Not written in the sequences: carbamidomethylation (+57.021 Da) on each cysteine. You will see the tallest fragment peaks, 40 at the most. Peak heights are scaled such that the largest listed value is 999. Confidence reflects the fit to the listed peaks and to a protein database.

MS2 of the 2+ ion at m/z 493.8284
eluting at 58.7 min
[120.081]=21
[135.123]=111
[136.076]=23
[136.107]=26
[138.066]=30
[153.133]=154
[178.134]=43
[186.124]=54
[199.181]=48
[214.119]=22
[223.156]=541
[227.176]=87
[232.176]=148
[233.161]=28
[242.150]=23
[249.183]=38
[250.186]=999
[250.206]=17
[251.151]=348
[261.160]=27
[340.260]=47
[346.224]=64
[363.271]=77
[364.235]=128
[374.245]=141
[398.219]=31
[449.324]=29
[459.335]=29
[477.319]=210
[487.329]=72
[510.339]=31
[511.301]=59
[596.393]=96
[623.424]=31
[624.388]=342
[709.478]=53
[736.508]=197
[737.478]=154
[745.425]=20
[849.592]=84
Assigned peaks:
153.133 → y1 +K[Label:13C(6)]
250.186 → y2 +P
510.339 → y4 +LF
623.424 → y5 +I
736.508 → y6 +I
849.592 → y7 +L
251.151 → b2 +HL
364.235 → b3 +I
477.319 → b4 +I
737.478 → b6 +LF
135.123 → y1-H2O
136.107 → y1-NH3
232.176 → y2-H2O
233.161 → y2-NH3
346.224 → b3-H2O
223.156 → a2
449.324 → a4
709.478 → a6
199.181 → LI-CO internal
227.176 → LI internal
261.160 → LF internal
340.260 → LII internal
374.245 → ILF internal
487.329 → IILF internal
120.081 → F immonium
What it could be:
1. HLIILFPK[Label:13C(6)] | 60%
2. HLIILPFK[Label:13C(6)] | 15%

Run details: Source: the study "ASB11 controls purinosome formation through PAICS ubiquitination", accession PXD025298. Sample origin: Homo sapiens. Experimental condition: material: kidney cells; treatment: proteasome inhibitor MG132; dose: 1 mM; time: 16 hours; medium: SILAC DMEM with 10% dialyzed fetal bovine serum; extract: K-ε-GG ubiquitin remnant peptide enrichment; method: SILAC (heavy Arg10/Lys6 vs light), Orbitrap Elite; silac mix: ASB11 overexpression (heavy) vs empty vector (light). The proteins had been digested by trypsin. Which fragmentation method? HCD.